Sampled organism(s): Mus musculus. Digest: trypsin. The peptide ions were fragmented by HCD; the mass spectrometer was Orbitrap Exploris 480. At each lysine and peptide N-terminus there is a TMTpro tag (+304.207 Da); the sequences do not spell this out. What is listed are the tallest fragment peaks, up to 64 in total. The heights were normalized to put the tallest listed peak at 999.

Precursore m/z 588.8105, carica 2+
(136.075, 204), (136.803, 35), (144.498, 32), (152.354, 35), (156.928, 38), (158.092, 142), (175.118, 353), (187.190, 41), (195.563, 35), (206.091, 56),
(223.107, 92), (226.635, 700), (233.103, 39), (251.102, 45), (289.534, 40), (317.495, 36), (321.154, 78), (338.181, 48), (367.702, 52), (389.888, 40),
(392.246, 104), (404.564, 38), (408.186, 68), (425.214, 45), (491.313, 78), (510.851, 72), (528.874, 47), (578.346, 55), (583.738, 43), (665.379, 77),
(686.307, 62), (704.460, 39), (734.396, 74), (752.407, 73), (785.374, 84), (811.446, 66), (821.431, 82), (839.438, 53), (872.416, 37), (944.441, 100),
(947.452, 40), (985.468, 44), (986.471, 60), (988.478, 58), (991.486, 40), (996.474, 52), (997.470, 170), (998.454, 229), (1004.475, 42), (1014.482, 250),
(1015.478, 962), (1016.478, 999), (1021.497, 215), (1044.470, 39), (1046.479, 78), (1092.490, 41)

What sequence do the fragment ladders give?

The 2+ precursor at m/z 588.8105 corresponds to a neutral mass of 1175.606 Da.

y ladder, read from the C-terminal end, beginning with water plus a proton (19.018):
y1 175.118: +156.100 = R
y2 338.181: +163.063 = Y
y3 425.214: +87.033 = S
y(n) 686.307: +261.093 = possibly F + N, or M(+15.99) + N
y(n) 785.374: +99.067 = V
Between the last y ion and the whole peptide (MH+): 391.24 = S with the terminal +304.21

b ions in order from the N-terminus, measured from a proton (1.007):
b1 392.246: +391.239 = S with the terminal +304.21
b2 491.313: +99.067 = V
b3 578.346: +87.033 = S
b4 665.379: +87.033 = S
b5 752.407: +87.028 = S
b6 839.438: +87.031 = S
Gap between the last b ion and the whole peptide (MH+, less water): 319.17 = possibly R + Y

This spectrum was matched to SVSSSSYR, which has a computed mass of 1175.611 Da.

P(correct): 99%
Fragment annotation:
m/z 175.118: y1
m/z 136.075: Imm-Y
m/z 158.092: y1-NH3
m/z 392.246: b1
m/z 785.374: y7
m/z 821.431: b6-H2O
m/z 491.313: b2
m/z 321.154: y2-NH3
m/z 665.379: b4
m/z 734.396: b5-H2O
m/z 752.407: b5
m/z 408.186: y3-NH3
m/z 811.446: a6
m/z 686.307: y6
m/z 578.346: b3
m/z 839.438: b6
m/z 338.181: y2
m/z 425.214: y3